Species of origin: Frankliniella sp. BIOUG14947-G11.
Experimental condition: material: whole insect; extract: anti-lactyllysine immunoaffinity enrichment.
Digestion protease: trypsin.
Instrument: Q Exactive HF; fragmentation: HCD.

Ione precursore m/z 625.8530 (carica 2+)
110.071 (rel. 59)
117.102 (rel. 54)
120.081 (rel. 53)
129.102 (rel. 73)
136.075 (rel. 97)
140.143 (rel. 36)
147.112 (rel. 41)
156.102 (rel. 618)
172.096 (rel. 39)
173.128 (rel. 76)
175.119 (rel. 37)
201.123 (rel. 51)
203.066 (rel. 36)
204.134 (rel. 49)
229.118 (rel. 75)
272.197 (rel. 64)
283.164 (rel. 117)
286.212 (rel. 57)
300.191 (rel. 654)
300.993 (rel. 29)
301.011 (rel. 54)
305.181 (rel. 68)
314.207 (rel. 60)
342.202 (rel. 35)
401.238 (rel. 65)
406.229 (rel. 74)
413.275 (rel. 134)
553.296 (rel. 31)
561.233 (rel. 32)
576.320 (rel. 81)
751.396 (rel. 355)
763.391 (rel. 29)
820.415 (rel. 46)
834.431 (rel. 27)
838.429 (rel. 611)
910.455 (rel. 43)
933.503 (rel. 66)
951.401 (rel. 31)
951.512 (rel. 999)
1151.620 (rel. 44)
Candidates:
1) VK(+72.02)LSPTFTTGK, 90%
Molecular formula: C57H95N13O18; Monoisotopic mass: 1249.6918 Da; Precursor error: -0.3 ppm; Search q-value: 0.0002; Precursor neutral mass: 1249.691 Da; Order not shown by the fragments: P5-T6
Marked peaks:
110.071 (rel. 59) <n/a>
117.102 (rel. 54) <n/a>
120.081 (rel. 53) <imm. F>
129.102 (rel. 73) <y1-H2O>
136.075 (rel. 97) <n/a>
140.143 (rel. 36) <n/a>
147.112 (rel. 41) <y1>
156.102 (rel. 618) <n/a>
172.096 (rel. 39) <n/a>
173.128 (rel. 76) <int(LS-CO)>
175.119 (rel. 37) <n/a>
201.123 (rel. 51) <int(LS)>
203.066 (rel. 36) <n/a>
204.134 (rel. 49) <y2>
229.118 (rel. 75) <n/a>
272.197 (rel. 64) <a2>
283.164 (rel. 117) <b2-NH3>
286.212 (rel. 57) <int(K(+72.02)L-CO)>
300.191 (rel. 654) <b2>
300.993 (rel. 29) <n/a>
301.011 (rel. 54) <n/a>
305.181 (rel. 68) <y3>
314.207 (rel. 60) <int(K(+72.02)L)>
342.202 (rel. 35) <n/a>
401.238 (rel. 65) <int(K(+72.02)LS)>
406.229 (rel. 74) <y4>
413.275 (rel. 134) <b3>
553.296 (rel. 31) <y5>
561.233 (rel. 32) <n/a>
576.320 (rel. 81) <y10++>
751.396 (rel. 355) <y7>
763.391 (rel. 29) <n/a>
820.415 (rel. 46) <y8-H2O>
834.431 (rel. 27) <n/a>
838.429 (rel. 611) <y8>
910.455 (rel. 43) <n/a>
933.503 (rel. 66) <y9-H2O>
951.401 (rel. 31) <n/a>
951.512 (rel. 999) <y9>
1151.620 (rel. 44) <y10>